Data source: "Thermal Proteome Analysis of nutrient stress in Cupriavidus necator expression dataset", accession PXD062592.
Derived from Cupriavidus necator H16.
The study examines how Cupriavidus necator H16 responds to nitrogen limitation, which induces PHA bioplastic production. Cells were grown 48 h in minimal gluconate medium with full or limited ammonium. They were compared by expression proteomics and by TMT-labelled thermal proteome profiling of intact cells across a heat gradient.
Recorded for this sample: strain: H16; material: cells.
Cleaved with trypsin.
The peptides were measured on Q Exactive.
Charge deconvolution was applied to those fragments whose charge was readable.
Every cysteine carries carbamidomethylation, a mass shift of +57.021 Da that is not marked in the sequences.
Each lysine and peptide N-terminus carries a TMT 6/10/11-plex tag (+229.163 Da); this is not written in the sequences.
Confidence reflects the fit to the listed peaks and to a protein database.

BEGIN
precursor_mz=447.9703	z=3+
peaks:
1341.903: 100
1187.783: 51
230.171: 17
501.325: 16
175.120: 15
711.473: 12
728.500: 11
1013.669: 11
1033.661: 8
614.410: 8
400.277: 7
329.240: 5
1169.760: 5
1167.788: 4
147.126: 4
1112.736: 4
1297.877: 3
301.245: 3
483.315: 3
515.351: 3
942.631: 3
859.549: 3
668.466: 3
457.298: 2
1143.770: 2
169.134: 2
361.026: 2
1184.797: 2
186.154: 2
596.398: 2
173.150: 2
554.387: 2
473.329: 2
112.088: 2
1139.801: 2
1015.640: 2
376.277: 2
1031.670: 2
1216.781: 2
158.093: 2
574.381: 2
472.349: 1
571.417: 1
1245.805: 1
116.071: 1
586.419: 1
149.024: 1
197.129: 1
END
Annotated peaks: 112.09 [imm(R-NH3)]; 158.09 [y1-NH3]; 175.12 [y1]; 230.17 [whole tag]; 301.25 [a1]; 329.24 [b1]; 400.28 [b2]; 473.33 [a3]; 483.32 [b3-H2O]; 501.33 [b3]; 515.35 [y2-NH3]; 554.39 [PVK internal]; 586.42 [a4]; 596.40 [b4-H2O]; 614.41 [b4]; 728.50 [y4]; 942.63 [y6]; 1013.67 [y7]; 1139.80 [a7]; 1167.79 [b7]; 1341.90 [prec]
Peptide: VATIPVKR
ID confidence: 0.99
Chemical formula: C56[13C]8H114N14[15N]2O14
Bond coverage: 5 of 7
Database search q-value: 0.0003
Termini: one end was not made by the enzyme
Stretches of unproven order: P5-K7